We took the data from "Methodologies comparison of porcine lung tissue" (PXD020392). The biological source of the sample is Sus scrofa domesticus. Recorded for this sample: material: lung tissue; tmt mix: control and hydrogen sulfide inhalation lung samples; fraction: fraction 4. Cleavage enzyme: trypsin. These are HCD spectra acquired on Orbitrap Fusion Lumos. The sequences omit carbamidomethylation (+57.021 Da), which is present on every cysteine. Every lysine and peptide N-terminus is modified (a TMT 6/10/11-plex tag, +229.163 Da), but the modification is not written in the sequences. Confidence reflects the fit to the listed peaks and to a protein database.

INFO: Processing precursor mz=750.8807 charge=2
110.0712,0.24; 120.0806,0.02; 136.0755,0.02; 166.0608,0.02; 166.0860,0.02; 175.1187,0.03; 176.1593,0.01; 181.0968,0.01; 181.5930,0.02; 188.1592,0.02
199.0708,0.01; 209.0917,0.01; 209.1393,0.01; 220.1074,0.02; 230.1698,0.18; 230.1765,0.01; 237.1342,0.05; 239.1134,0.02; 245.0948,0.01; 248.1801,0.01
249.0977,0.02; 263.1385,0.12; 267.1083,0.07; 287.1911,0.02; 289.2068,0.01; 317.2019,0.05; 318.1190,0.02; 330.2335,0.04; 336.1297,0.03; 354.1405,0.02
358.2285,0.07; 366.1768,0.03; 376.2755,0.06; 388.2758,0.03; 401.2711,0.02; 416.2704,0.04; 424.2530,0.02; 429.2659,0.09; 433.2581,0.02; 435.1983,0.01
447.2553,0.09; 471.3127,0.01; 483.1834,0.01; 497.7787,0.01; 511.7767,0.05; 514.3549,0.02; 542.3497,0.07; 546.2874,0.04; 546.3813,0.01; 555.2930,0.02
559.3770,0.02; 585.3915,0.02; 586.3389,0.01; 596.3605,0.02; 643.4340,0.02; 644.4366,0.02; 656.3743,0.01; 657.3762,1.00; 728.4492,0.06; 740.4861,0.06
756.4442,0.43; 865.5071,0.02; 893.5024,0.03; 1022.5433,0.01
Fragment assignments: b5 = 657.3762, b6 = 756.4442, imm(H) = 110.0712, intact tag = 230.1698, y2 = 263.1385, b7^2 = 447.2553, b3 = 429.2659, b2 = 358.2285, b4 = 542.3497, internal-HE = 267.1083, a6 = 728.4492, b8^2 = 511.7767, internal-VH = 237.1342, b9-H2O^2 = 546.2874, a2 = 330.2335, internal-HES-H2O = 336.1297, internal-VHE = 366.1768, b7 = 893.5024, internal-HE-H2O = 249.0977, imm(F) = 120.0806, internal-HE-CO = 239.1134, b1 = 287.1911, b9^2 = 555.2930, a3 = 401.2711, y1 = 166.0860, internal-HES = 354.1405, a7 = 865.5071, a4 = 514.3549, b8 = 1022.5433, internal-VH-CO = 209.1393, internal-HESE = 483.1834
Best hit: GAALDVHESEPF
Assignment confidence: 99%
Formula: C64[13C]4H102N15[15N]O22
Calculated monoisotopic mass: 1499.7459 Da
Error: +0.6 ppm
Intensity explained: 81%
Backbone bonds with an ion: 11 of 11
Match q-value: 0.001